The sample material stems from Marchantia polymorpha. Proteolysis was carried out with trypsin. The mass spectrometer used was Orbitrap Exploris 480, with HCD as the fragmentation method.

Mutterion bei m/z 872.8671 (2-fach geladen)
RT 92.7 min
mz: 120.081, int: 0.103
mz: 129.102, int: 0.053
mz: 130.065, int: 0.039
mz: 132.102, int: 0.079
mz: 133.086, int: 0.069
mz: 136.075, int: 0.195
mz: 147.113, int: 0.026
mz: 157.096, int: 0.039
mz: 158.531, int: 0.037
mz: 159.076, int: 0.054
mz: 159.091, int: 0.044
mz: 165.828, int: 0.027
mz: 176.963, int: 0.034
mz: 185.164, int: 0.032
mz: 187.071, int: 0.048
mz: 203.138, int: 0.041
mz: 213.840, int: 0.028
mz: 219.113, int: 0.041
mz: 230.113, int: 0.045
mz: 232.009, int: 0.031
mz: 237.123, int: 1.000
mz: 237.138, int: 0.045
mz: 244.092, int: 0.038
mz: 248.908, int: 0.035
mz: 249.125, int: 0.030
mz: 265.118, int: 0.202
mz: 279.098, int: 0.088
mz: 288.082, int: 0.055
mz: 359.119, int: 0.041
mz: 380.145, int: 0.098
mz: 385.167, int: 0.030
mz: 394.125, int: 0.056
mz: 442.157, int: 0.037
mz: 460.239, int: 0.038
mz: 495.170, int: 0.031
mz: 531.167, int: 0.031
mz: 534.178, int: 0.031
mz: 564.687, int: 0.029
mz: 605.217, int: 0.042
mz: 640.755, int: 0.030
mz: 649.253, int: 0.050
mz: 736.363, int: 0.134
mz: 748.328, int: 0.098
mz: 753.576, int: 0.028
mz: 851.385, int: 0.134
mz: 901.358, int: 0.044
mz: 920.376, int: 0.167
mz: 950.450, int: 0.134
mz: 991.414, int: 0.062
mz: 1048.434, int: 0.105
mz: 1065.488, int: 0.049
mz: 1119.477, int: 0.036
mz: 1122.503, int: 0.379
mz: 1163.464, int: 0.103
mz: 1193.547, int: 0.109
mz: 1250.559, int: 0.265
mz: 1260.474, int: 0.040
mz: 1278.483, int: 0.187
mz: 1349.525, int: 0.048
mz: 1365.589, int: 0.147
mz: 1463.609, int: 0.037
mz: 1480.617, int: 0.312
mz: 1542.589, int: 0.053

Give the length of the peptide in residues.
A total of 16 residues.

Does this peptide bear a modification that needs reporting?
No, there is none to report.

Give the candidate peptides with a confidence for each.
#1 TYDDGAGDVDRDFDAL (0.99)

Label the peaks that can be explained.
132.102: y1, 203.138: y2, 736.363: y6, 851.385: y7, 950.450: y8, 1065.488: y9, 1122.503: y10, 1193.547: y11, 1250.559: y12, 1365.589: y13, 1480.617: y14, 265.118: b2, 380.145: b3, 495.170: b4, 640.755: b12²⁺, 1542.589: b14, 1463.609: y14-NH3, 534.178: b5-H2O, 605.217: b6-H2O, 237.123: a2, 159.076: int(DA-CO), 187.071: int(DA), 244.092: int(DGA), 279.098: int(YD), 288.082: int(DDG), 359.119: int(DDGA), 394.125: int(YDD), 120.081: F immonium, 136.075: Y immonium

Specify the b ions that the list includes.
b2, b3, b4, b12 and b14.

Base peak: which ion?
The ion at m/z 237.123 is a2, corresponding to the first 2 residues (TY), charge 1+, minus CO.

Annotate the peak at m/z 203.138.
Peak at m/z 203.138, assigned y2: the last 2 residues (AL), charge 1+.

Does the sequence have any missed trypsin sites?
The number of missed sites is 1: after R11.